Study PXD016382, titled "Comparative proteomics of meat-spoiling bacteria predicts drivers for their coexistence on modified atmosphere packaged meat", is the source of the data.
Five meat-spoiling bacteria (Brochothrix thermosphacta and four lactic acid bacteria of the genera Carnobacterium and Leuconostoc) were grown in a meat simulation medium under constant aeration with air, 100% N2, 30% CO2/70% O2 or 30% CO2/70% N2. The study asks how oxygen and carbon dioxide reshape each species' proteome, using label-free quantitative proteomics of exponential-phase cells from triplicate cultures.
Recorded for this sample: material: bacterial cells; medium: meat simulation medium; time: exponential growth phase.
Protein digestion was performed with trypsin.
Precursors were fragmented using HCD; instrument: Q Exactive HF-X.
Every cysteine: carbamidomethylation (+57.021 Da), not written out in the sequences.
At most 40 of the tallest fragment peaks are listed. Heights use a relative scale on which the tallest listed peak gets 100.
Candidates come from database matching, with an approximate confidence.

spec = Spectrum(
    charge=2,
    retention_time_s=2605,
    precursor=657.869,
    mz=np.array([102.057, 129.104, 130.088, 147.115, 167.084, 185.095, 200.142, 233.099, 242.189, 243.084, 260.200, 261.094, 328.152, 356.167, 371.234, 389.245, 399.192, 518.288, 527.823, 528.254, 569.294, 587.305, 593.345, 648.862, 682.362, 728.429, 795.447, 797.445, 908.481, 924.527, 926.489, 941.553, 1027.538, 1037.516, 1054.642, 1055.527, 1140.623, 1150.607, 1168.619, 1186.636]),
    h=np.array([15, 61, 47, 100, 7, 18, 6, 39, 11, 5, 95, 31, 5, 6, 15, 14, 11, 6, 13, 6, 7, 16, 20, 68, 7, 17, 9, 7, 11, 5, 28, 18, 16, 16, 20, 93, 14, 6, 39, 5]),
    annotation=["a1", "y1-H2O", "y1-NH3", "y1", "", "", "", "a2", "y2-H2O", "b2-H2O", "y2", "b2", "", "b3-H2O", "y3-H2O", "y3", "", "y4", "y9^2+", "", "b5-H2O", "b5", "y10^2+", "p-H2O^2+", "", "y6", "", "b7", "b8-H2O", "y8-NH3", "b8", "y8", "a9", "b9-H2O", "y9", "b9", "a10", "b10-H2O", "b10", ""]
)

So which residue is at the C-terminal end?
K, lysine.

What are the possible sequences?
1) EMLGRPLEELK: 0.99

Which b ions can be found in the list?
b2, b5, b7, b8, b9 and b10.

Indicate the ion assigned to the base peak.
The signal at m/z 147.115 corresponds to y1, namely the last residue (K), charge 1+.

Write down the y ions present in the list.
y1, y2, y3, y4, y6, y8, y9 and y10.

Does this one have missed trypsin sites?
Zero missed sites.